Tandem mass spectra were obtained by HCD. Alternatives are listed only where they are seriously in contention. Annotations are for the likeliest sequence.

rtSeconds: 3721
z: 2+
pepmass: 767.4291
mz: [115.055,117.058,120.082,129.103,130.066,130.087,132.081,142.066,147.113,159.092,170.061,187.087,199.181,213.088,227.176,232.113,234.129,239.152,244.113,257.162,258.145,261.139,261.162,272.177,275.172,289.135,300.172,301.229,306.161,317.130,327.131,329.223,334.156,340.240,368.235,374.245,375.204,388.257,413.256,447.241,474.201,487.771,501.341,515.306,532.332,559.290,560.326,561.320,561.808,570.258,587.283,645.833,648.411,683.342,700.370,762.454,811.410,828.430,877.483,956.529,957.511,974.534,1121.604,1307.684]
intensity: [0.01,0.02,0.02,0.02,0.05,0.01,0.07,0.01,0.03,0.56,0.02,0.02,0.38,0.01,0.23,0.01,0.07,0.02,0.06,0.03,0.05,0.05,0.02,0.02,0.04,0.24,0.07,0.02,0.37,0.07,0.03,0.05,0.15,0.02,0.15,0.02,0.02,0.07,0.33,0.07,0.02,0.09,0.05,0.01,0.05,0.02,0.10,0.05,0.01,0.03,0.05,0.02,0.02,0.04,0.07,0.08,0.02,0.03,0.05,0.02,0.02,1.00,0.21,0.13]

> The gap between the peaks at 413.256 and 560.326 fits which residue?
Observed difference: 147.070. Matching residue: phenylalanine (F). Residue mass: 147.068.

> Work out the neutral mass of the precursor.
1532.844 Da = 2 × (m/z − 1.00728).

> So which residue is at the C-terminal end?
That is lysine (K).

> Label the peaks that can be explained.
F immonium = 120.082, y1-18 = 129.103, y1-17 = 130.087, y1 = 147.113, W immonium = 159.092, a2 = 199.181, internal PD = 213.088, b2 = 227.176, y2-18 = 257.162, y2-17 = 258.145, internal FL = 261.162, internal IW-28 = 272.177, y2 = 275.172, internal IW = 300.172, internal WF-28 = 306.161, internal PDN = 327.131, internal WF = 334.156, internal FLI = 374.245, internal NFL = 375.204, y3 = 388.257, b3 = 413.256, internal IWF = 447.241, internal FPDN = 474.201, y8^2 = 487.771, y4 = 501.341, a4 = 532.332, b4 = 560.326, internal PDNFL = 587.283, y10-17^2 = 645.833, y5 = 648.411, internal PDNFLI = 700.370, y6 = 762.454, y7 = 877.483, y8-18 = 956.529, y8-17 = 957.511, y8 = 974.534, y9 = 1121.604, y10 = 1307.684

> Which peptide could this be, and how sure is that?
IIWFPDNFLIQK
Conf.: 0.99

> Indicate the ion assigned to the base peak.
The peak at m/z 974.534 is the ion y8, which here means the last 8 residues (PDNFLIQK), charge 1+.

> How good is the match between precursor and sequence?
Calculated m/z 767.4268 implies an error of +2.9 ppm.

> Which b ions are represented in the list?
b2, b3 and b4.

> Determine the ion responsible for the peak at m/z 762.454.
The peak at m/z 762.454 is assigned to y6, which represents the last 6 residues (NFLIQK), charge 1+.